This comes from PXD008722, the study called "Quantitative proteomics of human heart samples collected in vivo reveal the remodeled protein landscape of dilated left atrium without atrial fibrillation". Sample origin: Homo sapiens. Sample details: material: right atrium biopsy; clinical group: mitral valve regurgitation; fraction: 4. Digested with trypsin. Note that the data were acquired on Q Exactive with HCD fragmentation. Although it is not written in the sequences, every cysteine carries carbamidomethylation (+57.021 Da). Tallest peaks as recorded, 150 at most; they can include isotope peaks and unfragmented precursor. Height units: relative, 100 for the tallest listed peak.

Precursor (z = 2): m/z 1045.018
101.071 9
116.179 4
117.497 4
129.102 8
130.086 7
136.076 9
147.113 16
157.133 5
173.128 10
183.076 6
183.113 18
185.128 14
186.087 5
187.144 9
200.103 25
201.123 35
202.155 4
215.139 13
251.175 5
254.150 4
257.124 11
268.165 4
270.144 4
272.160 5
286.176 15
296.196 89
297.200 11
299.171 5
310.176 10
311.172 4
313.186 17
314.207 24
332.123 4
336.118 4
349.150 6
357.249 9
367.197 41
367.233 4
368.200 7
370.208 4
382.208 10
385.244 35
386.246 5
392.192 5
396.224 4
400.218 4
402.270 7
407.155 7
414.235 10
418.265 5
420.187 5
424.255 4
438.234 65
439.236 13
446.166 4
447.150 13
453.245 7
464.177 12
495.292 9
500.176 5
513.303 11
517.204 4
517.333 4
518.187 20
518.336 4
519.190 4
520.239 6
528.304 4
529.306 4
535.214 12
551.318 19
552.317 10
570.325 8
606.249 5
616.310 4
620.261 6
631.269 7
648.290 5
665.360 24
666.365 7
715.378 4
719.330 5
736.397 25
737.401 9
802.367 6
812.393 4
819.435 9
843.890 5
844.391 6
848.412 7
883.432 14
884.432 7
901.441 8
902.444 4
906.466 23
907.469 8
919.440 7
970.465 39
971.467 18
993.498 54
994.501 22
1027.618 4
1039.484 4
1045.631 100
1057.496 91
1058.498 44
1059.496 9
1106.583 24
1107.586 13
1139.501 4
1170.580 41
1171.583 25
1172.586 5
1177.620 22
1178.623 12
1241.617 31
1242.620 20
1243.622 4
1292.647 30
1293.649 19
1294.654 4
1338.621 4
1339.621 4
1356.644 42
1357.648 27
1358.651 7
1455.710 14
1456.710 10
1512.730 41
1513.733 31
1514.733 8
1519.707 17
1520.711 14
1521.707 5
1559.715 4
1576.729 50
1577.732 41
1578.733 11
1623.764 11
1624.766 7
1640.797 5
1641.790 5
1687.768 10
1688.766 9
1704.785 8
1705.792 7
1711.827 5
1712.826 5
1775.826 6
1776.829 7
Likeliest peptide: VTIAQGYDALSSM(ox)ANIAGYK, 0.99
Modifications: oxidation on M13; Calculated mass: 2088.0198 Da; Measured neutral mass: 2088.021 Da
Labelled peaks: y10 = 1057.496, b3-H2O = 296.196, y4 = 438.234, y10-CH4SO = 993.498, y15 = 1576.729, y10 13C = 1058.498, y13 = 1356.644, y15 13C = 1577.732, y3 = 367.197, y15-CH4SO = 1512.730, y11 = 1170.580, y9 = 970.465, b2 = 201.123, b4 = 385.244, y12 = 1241.617, y15-CH4SO 13C = 1513.733, y13-CH4SO = 1292.647, y13 13C = 1357.648, internal AQ = 200.103, y7 = 736.397, y11 13C = 1171.583, y6 = 665.360, b3 = 314.207, y11-CH4SO = 1106.583, y9-CH4SO = 906.466, y12-CH4SO = 1177.620, y10-CH4SO 13C = 994.501, y12 13C = 1242.620, y5 = 551.318, y13-CH4SO 13C = 1293.649, y9 13C = 971.467, b2-H2O = 183.113, y14 = 1519.707, internal IAQ = 313.186, y1 = 147.113, internal TIA = 286.176, y14-CH4SO = 1455.710, internal IA = 185.128, y8 = 883.432, y14 13C = 1520.711, internal TI = 215.139, y4 13C = 439.236, y11-CH4SO 13C = 1107.586, internal QGYD = 464.177, y12-CH4SO 13C = 1178.623, y15 13C2 = 1578.733, internal AQG = 257.124, b3-H2O 13C = 297.200, b5 = 513.303, a2 = 173.128, y5 13C = 552.317, y2 = 310.176, internal TIAQ = 414.235, y14-CH4SO 13C = 1456.710, y16-NH3 = 1687.768, y8-CH4SO = 819.435, Q immonium = 101.071, internal TI-CO = 187.144, y16-NH3 13C = 1688.766, a4 = 357.249, Y immonium = 136.076, y10 13C2 = 1059.496, b5-H2O = 495.292, y7 13C = 737.401, y1-H2O = 129.102, y9-CH4SO 13C = 907.469, y16 = 1704.785, b6 = 570.325, b9-H2O = 901.441, y15-CH4SO 13C2 = 1514.733, y13 13C2 = 1358.651, y6 13C = 666.365, y8 13C = 884.432, internal GYDA = 407.155, y3 13C = 368.200, y16 13C = 1705.792, y17 13C = 1776.829, y1-NH3 = 130.086, b8 = 848.412, y17 = 1775.826, internal QGY = 349.150, y16-NH3^2+ = 844.391, y17-CH4SO = 1711.827, y16-CH4SO = 1640.797, y16-H2O^2+ = 843.890, internal QG = 186.087, y17-CH4SO 13C = 1712.826, b4 13C = 386.246, y14 13C2 = 1521.707, internal AQGY = 420.187, y16-CH4SO 13C = 1641.790, y11 13C2 = 1172.586, internal IA-CO = 157.133, internal ANI = 299.171, internal ALS = 272.160, internal GYD = 336.118, y13-NH3 = 1339.621, internal ALS-H2O = 254.150, y12 13C2 = 1243.622, internal IAQG = 370.208, b9-H2O 13C = 902.444, b4-H2O = 367.233, internal TIA-H2O = 268.165, y10-H2O = 1039.484, y15-NH3 = 1559.715, y13-CH4SO 13C2 = 1294.654, b7-H2O = 715.378